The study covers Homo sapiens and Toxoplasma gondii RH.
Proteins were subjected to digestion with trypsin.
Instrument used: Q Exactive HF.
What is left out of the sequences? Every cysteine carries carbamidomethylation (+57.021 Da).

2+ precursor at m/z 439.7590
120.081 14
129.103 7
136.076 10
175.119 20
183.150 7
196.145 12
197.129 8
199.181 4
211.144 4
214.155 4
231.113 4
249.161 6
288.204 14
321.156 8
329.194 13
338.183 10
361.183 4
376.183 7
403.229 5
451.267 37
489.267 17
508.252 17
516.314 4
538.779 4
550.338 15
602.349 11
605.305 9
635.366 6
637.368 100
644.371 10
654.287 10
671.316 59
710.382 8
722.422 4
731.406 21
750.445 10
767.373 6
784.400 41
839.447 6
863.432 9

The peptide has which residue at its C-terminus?
Residue: arginine (R).

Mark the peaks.
175.119 (y1), 338.183 (y2), 451.267 (y3), 550.338 (y4), 637.368 (y5), 750.445 (y6), 321.156 (y2-NH3), 214.155 (a2), 136.076 (imm Y)

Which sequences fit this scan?
QLSVLYR (99%)

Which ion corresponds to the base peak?
m/z 637.368 = y5; the last 5 residues (SVLYR), charge 1+.

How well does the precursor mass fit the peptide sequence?
By calculation the m/z is 439.7584, which means an error of +1.5 ppm.

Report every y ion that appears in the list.
y1, y2, y3, y4, y5 and y6.